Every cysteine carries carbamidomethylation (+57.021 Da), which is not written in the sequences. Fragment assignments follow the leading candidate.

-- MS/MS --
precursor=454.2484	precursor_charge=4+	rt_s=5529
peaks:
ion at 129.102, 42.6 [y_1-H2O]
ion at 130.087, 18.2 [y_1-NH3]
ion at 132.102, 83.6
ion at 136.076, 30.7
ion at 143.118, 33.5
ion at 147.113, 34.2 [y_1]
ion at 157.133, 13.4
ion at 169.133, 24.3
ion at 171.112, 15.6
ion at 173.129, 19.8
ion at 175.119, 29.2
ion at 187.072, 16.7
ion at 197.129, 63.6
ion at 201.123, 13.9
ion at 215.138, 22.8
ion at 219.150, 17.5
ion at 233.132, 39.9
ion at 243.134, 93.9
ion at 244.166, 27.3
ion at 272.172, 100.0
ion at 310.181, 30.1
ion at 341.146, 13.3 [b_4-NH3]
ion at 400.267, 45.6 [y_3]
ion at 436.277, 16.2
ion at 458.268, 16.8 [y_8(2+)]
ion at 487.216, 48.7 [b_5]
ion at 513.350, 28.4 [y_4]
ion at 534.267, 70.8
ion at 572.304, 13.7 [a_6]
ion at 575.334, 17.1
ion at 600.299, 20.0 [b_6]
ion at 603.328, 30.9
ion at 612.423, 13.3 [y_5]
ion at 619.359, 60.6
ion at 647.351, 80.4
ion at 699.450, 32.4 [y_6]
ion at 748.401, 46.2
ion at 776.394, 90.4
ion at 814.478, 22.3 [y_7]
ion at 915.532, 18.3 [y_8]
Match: KGDGEIEGLTDSVLPRK
Est. probability: 99%
Other possibilities: nothing close
Modified residues: none
Calculated mass: 1812.9581 Da
Precursor mass error: +3.5 ppm
Matched intensity: 25%
Source protein: Small ribosomal subunit protein eS6 (rps-6, Q9NEN6)
Protein positions: 116-132
Organism: Caenorhabditis elegans

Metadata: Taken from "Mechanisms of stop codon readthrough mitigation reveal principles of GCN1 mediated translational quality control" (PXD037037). Species listed for the study: Caenorhabditis elegans and Homo sapiens. Worm lysates were used for GFP-Trap or UV-crosslinked biotinylated-probe mRNA pull-down. Bound proteins were digested on-bead with the iST kit (trypsin) and measured label-free on a Q Exactive HF. The digest was prepared with trypsin. Measured on Q Exactive HF (HCD).